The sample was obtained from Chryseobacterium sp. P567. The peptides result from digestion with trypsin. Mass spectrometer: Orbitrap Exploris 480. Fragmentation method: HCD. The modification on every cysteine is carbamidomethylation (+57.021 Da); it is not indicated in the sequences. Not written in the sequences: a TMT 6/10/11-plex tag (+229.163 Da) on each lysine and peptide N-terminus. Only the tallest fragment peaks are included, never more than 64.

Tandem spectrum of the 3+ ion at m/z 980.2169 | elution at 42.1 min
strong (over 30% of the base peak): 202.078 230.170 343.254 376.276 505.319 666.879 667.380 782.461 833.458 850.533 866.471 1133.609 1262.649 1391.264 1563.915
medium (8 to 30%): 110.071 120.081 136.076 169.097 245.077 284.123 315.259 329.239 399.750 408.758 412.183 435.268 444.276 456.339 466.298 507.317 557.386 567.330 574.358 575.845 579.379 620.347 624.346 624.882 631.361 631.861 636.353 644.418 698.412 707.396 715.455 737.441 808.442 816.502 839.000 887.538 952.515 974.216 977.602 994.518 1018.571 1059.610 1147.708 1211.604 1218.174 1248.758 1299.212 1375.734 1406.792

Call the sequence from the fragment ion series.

The precursor m/z of 980.2169 at charge 3+ translates to a neutral mass of 2937.629 Da.

y ladder as read from the C-terminus, with water plus a proton (19.018) as the base:
y1 376.276: +357.258 = K(+229.16)
y2 505.319: +129.043 = E
y3 620.347: +115.028 = D
y4 977.602: +357.255 = K(+229.16)
y6 1147.708: +170.106 = a gap (could be A + V, or G + L/I, in either order)
y7 1248.758: +101.050 = T
y? 1563.915: +315.157 = residues not identified by this step
Last y ion to whole peptide (MH+): 1374.72 = residues not identified by this step

Start at 1.007 (a proton) and follow the b series from the N-terminus:
b1 343.254: +342.247 = L/I with the terminal +229.16
b2 456.339: +113.085 = L/I
b3 557.386: +101.047 = T
b4 644.418: +87.032 = S
b5 715.455: +71.037 = A
b6 816.502: +101.047 = T
b7 887.538: +71.036 = A
b8 1018.571: +131.033 = M
b9 1133.609: +115.038 = D
b10 1262.649: +129.040 = E
b11 1375.734: +113.085 = L/I

These singly charged ions give only part of the sequence: LLTSATAMDEL{315.157}T{170.106}KDEK. L = Leu or Ile.

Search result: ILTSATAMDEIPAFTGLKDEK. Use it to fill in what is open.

PAF weighs 315.158, for the gap of 315.157.
GL weighs 170.106, for the gap of 170.106.
Total: 2937.634 Da calculated, 2937.629 Da from the precursor.

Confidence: confident
Ion assignments: 120.081 = imm F, 169.097 = internal-PA, 230.170 = cleaved tag, 245.077 = internal-DE, 315.259 = a1, 343.254 = b1, 376.276 = y1, 456.339 = b2, 505.319 = y2, 557.386 = b3, 574.358 = y6++, 620.347 = y3, 624.882 = y7++, 644.418 = b4, 698.412 = y8++, 715.455 = b5, 782.461 = y10++, 816.502 = b6, 839.000 = y11++, 887.538 = b7, 952.515 = y13-NH3++, 974.216 = parent-H2O+++, 977.602 = y4, 1018.571 = b8, 1133.609 = b9, 1147.708 = y6, 1248.758 = y7, 1262.649 = b10, 1375.734 = b11, 1563.915 = y10